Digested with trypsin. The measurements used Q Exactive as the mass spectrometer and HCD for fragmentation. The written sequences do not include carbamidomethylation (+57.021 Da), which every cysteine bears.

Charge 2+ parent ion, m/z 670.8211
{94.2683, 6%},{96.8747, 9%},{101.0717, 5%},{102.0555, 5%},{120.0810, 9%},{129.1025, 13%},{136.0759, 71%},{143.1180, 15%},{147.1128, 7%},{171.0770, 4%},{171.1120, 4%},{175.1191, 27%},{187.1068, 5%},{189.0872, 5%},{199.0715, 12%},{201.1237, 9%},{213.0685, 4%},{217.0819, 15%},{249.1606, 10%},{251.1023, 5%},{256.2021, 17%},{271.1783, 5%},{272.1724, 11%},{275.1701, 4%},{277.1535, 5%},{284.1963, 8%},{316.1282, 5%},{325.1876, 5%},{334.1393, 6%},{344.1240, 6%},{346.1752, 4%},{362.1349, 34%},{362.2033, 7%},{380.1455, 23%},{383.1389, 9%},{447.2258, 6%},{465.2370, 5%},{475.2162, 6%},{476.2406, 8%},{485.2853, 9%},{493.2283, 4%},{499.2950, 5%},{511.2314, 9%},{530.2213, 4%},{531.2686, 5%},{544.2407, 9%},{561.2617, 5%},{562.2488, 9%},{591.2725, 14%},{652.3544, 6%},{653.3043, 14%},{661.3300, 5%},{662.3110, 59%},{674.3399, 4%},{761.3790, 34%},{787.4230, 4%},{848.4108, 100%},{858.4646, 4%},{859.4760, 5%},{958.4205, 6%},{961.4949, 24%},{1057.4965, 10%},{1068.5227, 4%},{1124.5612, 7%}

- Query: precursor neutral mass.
  First m/z − 1.00728, then × 2: 1339.628 Da.

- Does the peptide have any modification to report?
  No, there is none to report.

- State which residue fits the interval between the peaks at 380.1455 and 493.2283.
  Taking the difference yields 113.0828, in agreement with leucine or isoleucine (L/I), residue mass 113.0841.

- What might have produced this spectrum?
  ESYLSVADNSGAK
Reliability: 99%
Next best: none close

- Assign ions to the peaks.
  a1 102.06, y1-H2O 129.10, immonium Y 136.08, int VA-CO 143.12, y1 147.11, int VA 171.11, int SV 187.11, a2 189.09, b2-H2O 199.07, y2-NH3 201.12, b2 217.08, int YL-CO 249.16, int SY 251.10, y3 275.17, int YL 277.15, b3-H2O 362.13, y4 362.20, b3 380.15, a4 465.24, b4-H2O 475.22, b4 493.23, b5-H2O 562.25, y6 591.27, y7 662.31, y8 761.38, y9 848.41, y10 961.49, y11 1124.56

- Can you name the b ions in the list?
  b2, b3 and b4.